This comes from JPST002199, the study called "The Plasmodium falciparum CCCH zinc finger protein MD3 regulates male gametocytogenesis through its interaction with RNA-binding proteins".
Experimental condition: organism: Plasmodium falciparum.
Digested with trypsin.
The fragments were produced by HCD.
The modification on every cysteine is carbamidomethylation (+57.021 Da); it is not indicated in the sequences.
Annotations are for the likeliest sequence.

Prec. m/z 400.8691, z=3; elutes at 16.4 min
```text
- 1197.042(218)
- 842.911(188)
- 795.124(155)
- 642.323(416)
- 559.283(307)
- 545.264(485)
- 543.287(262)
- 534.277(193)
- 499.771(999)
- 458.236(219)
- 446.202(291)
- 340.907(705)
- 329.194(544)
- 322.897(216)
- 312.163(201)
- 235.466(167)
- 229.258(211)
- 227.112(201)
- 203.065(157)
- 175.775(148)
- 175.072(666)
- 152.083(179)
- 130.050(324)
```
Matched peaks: 329.19 (y3 +GPR) | 458.24 (y4 +E) | 545.26 (y5 +S) | 642.32 (y6 +P) | 499.77 (y9++ +SRL) | 543.29 (y10++ +S) | 203.07 (b2 +DS) | 446.20 (b4 +SR) | 559.28 (b5 +L) | 312.16 (y3-NH3) | 534.28 (y10-H2O++) | 175.07 (a2)
Leading candidate: DSSRLPSEGPR (99%)
PTMs: none | Molecular formula: C48H81N17O19 | Theoretical neutral mass: 1199.5895 Da | Error: -3.3 ppm | Cleavages seen: 7 of 10 | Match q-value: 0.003 | Precursor neutral mass: 1199.585 Da | Residues the ladder does not order: S3-R4, G9-R11